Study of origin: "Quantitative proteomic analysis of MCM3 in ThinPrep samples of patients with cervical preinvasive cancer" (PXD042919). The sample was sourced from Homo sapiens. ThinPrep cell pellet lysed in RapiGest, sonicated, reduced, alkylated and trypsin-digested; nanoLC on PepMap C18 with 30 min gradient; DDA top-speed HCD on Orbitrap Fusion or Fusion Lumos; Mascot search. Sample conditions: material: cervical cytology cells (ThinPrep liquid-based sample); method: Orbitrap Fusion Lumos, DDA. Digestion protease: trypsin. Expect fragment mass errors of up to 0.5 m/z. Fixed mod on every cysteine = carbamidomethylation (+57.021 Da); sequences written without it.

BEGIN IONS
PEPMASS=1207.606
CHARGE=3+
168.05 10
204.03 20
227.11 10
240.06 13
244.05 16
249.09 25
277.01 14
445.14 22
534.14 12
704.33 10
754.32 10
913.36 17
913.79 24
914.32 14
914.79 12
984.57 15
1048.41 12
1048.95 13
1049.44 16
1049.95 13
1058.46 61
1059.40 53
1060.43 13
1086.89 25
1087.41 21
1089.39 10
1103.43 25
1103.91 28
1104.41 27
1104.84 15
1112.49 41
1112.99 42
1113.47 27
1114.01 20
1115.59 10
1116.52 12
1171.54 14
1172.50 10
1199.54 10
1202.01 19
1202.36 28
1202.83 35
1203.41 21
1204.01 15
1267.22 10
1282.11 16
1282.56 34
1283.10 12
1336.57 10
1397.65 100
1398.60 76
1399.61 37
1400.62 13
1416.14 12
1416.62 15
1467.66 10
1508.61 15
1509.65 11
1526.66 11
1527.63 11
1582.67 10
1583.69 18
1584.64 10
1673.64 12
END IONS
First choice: YLEQQEGQLKHLDQQEKQPELPEQQMGQLK
Match probability: 90%
Monoisotopic mass: 3619.7941 Da | Matched intensity: 43% | Cleavages seen: 14 of 29 | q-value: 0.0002 | Protein match: Involucrin (IVL, P07476) | Protein positions: 285-314 | Organism: Homo sapiens | Residues whose order the peaks leave open: Y1-L2, E3-Q4, Q5-E6, G7-L9, H11-L12, Q14-E16, P19-E20, P22-Q24, Q25-M26, G27-K30
Identified fragments: 249.09 a2 | 277.01 b2 | 445.14 y4 | 534.14 b4 | 704.33 y6 | 984.57 b16^2 | 1048.95 b17^2 | 1058.46 y9 | 1089.39 b9 | 1112.99 b18^2 | 1171.54 y10 | 1172.50 y10 M+1 | 1199.54 b10-H2O | 1202.83 y20^2 | 1282.56 b21^2 | 1336.57 b11-H2O | 1397.65 y12 | 1398.60 y12 M+1 | 1416.14 y24^2 | 1467.66 b12 | 1508.61 y13-NH3 | 1509.65 y13-NH3 M+1 | 1582.67 b13